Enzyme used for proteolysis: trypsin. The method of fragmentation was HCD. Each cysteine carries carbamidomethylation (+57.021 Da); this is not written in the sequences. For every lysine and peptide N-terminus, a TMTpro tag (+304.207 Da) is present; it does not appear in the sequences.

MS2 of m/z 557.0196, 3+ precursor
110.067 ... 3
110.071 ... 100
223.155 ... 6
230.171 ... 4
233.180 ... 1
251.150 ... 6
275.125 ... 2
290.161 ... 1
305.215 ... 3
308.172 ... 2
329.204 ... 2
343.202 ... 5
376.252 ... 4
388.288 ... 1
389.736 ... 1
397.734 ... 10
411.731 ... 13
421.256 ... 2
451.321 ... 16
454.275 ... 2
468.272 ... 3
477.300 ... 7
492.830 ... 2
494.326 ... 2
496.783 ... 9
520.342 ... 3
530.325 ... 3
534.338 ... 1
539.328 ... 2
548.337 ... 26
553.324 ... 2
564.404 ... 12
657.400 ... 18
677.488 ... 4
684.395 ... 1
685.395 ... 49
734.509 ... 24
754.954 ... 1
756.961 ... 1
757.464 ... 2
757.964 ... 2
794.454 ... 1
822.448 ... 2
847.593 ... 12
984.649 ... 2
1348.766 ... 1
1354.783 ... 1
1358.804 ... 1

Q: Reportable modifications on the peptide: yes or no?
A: Nope.

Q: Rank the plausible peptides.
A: ATAHHLGLLK 0.99

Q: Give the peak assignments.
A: Imm-H = 110.071, b_4 = 685.395, b_3 = 548.337, y_4 = 734.509, a_4 = 657.400, y_1 = 451.321, b_5(2+) = 411.731, y_5 = 847.593, y_2 = 564.404, b_7(2+) = 496.783, b_2 = 477.300, internal HL-CO = 223.155, internal HL = 251.150, b_4(2+) = 343.202, b_1 = 376.252, y_3 = 677.488, b_3-H2O = 530.325, b_6(2+) = 468.272, tag ion = 305.215, a_3 = 520.342, b_8(2+) = 553.324, y_6 = 984.649, y_6(2+) = 492.830, b_5 = 822.448, internal HLG = 308.172, internal HH = 275.125, internal HLGL = 421.256, a_5 = 794.454

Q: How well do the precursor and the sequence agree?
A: Theoretical m/z = 557.0183, thus error = +2.3 ppm.

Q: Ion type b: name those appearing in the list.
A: b1, b2, b3, b4, b5, b6, b7 and b8.

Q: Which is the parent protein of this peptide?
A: Developmentally-regulated GTP-binding protein 1 (DRG1, Q9Y295), residues 23 to 32.

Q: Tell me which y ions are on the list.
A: y1, y2, y3, y4, y5 and y6.